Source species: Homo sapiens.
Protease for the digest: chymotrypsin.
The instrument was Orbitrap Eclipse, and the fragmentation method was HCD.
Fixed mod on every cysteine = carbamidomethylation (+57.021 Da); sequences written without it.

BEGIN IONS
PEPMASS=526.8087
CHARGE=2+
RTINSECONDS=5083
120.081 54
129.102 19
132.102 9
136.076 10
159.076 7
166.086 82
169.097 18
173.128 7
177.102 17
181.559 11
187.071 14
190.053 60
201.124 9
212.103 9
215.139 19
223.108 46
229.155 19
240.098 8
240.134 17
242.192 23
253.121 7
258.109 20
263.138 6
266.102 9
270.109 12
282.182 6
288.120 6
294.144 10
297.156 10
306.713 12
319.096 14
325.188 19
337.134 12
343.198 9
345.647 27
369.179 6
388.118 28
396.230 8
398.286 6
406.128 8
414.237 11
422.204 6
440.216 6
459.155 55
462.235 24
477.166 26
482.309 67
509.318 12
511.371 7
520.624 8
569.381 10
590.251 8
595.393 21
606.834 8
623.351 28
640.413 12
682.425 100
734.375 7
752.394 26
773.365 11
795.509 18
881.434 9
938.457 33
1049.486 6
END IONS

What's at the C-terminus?
Proline, written P.

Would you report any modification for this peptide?
No, there is none to report.

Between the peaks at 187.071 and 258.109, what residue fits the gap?
Peak-to-peak difference 71.038; matches alanine (A), residue mass 71.037.

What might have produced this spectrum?
EGAISIPRLP
Confidence: almost certain
Other possibilities: nothing close

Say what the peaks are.
y2 (229.16) | y4 (482.31) | y5 (595.39) | y6 (682.43) | y7 (795.51) | b2 (187.07) | b3 (258.11) | b3-H2O (240.10) | b5-H2O (440.22) | a2 (159.08)
Apparently also in the isolation window: RKLLEGEETRLSF (3+, m/z 526.63): y1 (166.09) | b3 (398.29) | b4 (511.37) | y5 (623.35) | b5 (640.41) | y6 (752.39) | y7 (881.43) | y8 (938.46)